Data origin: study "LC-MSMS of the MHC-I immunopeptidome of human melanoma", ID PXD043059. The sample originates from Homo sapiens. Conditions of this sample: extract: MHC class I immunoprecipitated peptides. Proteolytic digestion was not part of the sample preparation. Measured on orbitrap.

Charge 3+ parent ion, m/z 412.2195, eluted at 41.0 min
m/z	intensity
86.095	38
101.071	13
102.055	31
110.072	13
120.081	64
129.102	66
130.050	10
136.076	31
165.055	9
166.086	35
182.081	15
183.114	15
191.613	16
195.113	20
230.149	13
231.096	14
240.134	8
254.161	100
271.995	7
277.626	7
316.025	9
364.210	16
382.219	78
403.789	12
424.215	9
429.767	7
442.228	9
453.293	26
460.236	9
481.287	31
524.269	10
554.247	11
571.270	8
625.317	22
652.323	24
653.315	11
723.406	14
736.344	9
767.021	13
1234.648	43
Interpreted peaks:
  166.086 y1
  524.269 y4
  625.317 y5
  254.161 b2
  382.219 b3
  191.613 b3(2+)
  481.287 b4
  736.344 y6-H2O
  364.210 b3-H2O
  453.293 a4
  1234.648 p
  230.149 int. TK
  231.096 int. ET
  460.236 int. ETKT
  101.071 imm Q
  102.055 imm E
  120.081 imm F
Peptide matches: {"RPQVETKTEF": "secure"}
Molecular formula: C54H87N15O18 | Monoisotopic mass: 1233.6354 Da | Intensity explained: 59% | Bond coverage: 6 of 9 | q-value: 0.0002 | Organism: Homo sapiens | Observed mass: 1233.637 Da | Order taken from the database: R1-P2, K7-E9